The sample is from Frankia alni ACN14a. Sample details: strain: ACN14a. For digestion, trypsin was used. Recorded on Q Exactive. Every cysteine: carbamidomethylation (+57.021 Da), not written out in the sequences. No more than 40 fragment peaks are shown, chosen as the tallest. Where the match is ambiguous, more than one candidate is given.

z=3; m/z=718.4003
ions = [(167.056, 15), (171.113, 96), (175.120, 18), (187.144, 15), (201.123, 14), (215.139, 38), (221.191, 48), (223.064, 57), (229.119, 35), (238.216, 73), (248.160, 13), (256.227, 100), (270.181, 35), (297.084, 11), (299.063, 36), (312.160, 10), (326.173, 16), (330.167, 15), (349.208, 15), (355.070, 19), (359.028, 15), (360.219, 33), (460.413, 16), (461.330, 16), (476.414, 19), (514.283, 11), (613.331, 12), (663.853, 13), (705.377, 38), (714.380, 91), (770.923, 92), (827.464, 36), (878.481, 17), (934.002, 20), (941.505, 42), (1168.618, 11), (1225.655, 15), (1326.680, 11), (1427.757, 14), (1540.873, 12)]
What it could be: {"VAVETLITTGQVHVAGEVTTK": "99%"}
Mods: none
Precursor mass error: +2.4 ppm
Cleavages seen: 11 of 20
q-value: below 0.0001
Protein: S-adenosylmethionine synthase (metK, Q0RF87)
Neutral mass: 2152.179 Da
Residues whose order the peaks leave open: V1-A2, E4-T5, G10-V12, H13-V14, A15-V18, T20-K21
Peaks accounted for: b2 171.113, int. TL-CO 187.144, int. VT 201.123, int. TL 215.139, int. VE 229.119, y2 248.160, b3 270.181, int. VET 330.167, y3 349.208, y12²⁺ 613.331, y13²⁺ 663.853, y7 705.377, y14²⁺ 714.380, y15²⁺ 770.923, y16²⁺ 827.464, y18-NH3²⁺ 934.002, y9 941.505, y12 1225.655, y14 1427.757